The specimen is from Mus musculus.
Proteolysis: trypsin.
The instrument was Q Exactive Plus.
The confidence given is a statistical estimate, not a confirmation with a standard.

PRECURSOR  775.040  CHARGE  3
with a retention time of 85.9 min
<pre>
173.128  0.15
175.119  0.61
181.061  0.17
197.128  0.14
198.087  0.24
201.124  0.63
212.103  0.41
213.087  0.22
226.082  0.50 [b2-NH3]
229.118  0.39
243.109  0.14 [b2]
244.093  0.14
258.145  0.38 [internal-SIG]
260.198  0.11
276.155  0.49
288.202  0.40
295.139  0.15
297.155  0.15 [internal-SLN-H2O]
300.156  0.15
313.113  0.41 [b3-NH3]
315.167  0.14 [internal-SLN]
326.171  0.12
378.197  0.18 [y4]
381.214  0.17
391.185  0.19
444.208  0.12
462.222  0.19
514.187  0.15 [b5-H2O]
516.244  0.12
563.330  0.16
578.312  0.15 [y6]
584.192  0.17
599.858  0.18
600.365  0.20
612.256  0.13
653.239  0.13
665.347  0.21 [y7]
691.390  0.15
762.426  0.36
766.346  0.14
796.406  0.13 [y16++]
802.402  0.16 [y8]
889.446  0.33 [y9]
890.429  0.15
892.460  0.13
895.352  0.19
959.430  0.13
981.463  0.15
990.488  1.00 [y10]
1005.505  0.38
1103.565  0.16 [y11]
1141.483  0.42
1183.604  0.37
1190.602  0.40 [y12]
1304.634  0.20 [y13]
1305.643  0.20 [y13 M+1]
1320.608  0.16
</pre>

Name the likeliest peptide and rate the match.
{"QNSSDSISSLNSITSHSSIGSSK": 0.99}